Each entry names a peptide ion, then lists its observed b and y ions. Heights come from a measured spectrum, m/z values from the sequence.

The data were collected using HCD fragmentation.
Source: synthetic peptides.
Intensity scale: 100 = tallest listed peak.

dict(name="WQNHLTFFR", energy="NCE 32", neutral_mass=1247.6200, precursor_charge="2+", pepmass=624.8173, ions={175.119: (34.0, "y1"), 315.145: (26.8, "b2"), 322.187: (11.0, "y2"), 410.727: (25.2, "y6^2"), 429.188: (7.8, "b3"), 467.748: (25.3, "y7^2"), 469.256: (14.5, "y3"), 531.778: (13.7, "y8^2"), 537.761: (4.6, "b8^2"), 566.247: (8.5, "b4"), 570.303: (63.0, "y4"), 679.331: (8.7, "b5"), 683.388: (62.9, "y5"), 780.379: (8.4, "b6"), 820.446: (39.3, "y6"), 934.489: (100.0, "y7"), 1062.548: (21.2, "y8"), 1074.516: (8.0, "b8")})

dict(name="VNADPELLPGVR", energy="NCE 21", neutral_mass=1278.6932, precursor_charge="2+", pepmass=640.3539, ions={175.119: (2.4, "y1"), 214.119: (35.0, "b2"), 274.187: (0.2, "y2"), 285.156: (15.0, "b3"), 331.209: (1.0, "y3"), 400.183: (61.5, "b4"), 428.262: (42.9, "y4"), 440.766: (26.7, "y8^2"), 497.235: (1.7, "b5"), 498.280: (4.3, "y9^2"), 533.798: (2.5, "y10^2"), 541.346: (15.4, "y5"), 590.820: (7.5, "y11^2"), 626.278: (2.8, "b6"), 654.430: (5.2, "y6"), 739.362: (8.8, "b7"), 783.472: (3.3, "y7"), 852.446: (22.2, "b8"), 880.525: (100.0, "y8"), 949.499: (0.4, "b9"), 995.552: (18.3, "y9"), 1066.589: (23.8, "y10"), 1105.589: (1.3, "b11"), 1180.632: (1.6, "y11")})

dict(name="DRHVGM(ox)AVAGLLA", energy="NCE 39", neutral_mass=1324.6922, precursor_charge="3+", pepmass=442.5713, ions={203.139: (14.4, "y2"), 272.135: (3.3, "b2"), 283.146: (15.4, "b5^2"), 356.663: (92.2, "b6^2"), 392.182: (100.0, "b7^2"), 409.194: (6.3, "b3"), 441.716: (24.3, "b8^2"), 477.235: (10.6, "b9^2"), 505.745: (5.0, "b10^2"), 508.263: (7.1, "b4"), 565.284: (8.9, "b5"), 712.320: (4.7, "b6"), 783.357: (15.7, "b7"), 882.425: (3.2, "b8"), 1010.484: (16.9, "b10")})

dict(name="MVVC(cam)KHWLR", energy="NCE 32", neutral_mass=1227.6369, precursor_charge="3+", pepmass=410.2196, ions={175.119: (48.3, "y1"), 288.203: (19.1, "y2"), 306.174: (22.2, "y4^2"), 370.222: (9.8, "y5^2"), 450.237: (58.9, "y6^2"), 474.282: (57.2, "y3"), 499.771: (35.5, "y7^2"), 549.305: (16.2, "y8^2"), 611.341: (100.0, "y4"), 739.436: (46.5, "y5"), 899.467: (43.3, "y6"), 998.535: (3.9, "y7")})